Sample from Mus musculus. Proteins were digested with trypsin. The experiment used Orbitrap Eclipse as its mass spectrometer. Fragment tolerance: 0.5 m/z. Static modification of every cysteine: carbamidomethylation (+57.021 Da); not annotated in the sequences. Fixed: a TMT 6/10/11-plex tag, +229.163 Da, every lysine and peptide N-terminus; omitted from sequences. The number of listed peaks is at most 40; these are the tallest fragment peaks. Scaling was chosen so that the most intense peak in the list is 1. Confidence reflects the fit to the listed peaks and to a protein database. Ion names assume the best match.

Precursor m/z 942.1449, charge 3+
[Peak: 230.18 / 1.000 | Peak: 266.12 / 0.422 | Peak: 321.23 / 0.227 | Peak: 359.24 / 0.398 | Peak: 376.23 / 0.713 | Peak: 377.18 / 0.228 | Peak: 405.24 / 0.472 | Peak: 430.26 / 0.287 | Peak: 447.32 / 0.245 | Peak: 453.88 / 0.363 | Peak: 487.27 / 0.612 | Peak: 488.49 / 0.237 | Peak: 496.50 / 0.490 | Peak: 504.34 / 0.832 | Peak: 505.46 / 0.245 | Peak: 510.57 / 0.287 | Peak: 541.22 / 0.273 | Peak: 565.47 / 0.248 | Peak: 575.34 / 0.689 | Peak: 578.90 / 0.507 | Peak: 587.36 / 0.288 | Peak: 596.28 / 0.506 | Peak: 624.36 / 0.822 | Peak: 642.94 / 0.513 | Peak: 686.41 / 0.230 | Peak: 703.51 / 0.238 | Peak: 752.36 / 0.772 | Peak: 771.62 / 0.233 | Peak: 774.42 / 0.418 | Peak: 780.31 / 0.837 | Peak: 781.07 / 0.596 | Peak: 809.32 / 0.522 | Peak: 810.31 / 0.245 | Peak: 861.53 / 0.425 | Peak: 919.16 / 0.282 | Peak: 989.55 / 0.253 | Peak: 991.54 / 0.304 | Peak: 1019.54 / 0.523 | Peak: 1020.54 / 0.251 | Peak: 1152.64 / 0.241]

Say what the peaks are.
376.23: y1 +K, 447.32: y2 +A, 504.34: y3 +G, 575.34: y4 +A, 703.51: y5 +Q, 774.42: y6 +A, 861.53: y7 +S, 989.55: y8 +Q, 1152.64: y9 +Y, 359.24: b1 +E, 430.26: b2 +A, 487.27: b3 +G, 624.36: b4 +H, 752.36: b5 +Q, 809.32: b6 +G, 405.24: b6²⁺, 453.88: b7²⁺ +P, 1019.54: b8 +L, 510.57: b8²⁺, 578.90: b9²⁺ +H, 642.94: b10²⁺ +Q, 686.41: y5-NH3, 780.31: b12²⁺ or y19³⁺, 377.18: y1 iso1, 505.46: y3 iso1, 810.31: b6 iso1, 1020.54: b8 iso1

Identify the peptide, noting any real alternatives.
1. EAGHQGPLHQCDIYQSAQAGAK (0.99)

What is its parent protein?
Angiotensin-converting enzyme (Ace, P09470), residues 552 to 573; number of other genes with the same peptide: 1.

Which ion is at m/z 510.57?
mz=510.57; ion=b8²⁺; description=the first 8 residues (EAGHQGPL), charge 2+